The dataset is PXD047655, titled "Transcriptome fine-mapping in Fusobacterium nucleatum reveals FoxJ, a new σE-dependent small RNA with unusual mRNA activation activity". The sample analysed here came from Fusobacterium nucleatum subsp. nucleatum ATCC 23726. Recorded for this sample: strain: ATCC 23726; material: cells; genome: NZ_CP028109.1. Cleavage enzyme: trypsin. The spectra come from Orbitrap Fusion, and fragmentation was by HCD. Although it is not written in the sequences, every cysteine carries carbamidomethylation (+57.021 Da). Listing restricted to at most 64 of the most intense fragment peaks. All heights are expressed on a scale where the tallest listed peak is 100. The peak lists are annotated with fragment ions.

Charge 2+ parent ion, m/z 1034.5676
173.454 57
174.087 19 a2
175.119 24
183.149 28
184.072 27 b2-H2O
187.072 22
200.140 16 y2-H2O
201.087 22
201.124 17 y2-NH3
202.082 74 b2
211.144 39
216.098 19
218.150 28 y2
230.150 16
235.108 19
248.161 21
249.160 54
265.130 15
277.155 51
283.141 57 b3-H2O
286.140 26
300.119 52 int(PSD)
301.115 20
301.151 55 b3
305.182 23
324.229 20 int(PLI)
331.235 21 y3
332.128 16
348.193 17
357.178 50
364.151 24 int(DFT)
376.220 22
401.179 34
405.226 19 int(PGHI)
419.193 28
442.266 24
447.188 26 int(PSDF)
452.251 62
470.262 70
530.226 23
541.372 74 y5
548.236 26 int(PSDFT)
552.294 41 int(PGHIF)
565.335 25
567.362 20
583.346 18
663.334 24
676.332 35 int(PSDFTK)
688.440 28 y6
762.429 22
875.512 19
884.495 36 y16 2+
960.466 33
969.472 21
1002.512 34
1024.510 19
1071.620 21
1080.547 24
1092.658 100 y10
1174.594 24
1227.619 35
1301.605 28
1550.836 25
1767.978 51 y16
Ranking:
1) NSVPSDFTKPGHIFPLIAK | 90%
Chemical formula: C97H150N24O26; Calculated mass: 2067.1153 Da; Precursor error: +2.6 ppm; Intensity explained: 41%; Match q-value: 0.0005; From protein: Riboflavin biosynthesis protein RibBA (ribA, D5RAX5); Position in protein: 114-132; Protein's organism: Fusobacterium nucleatum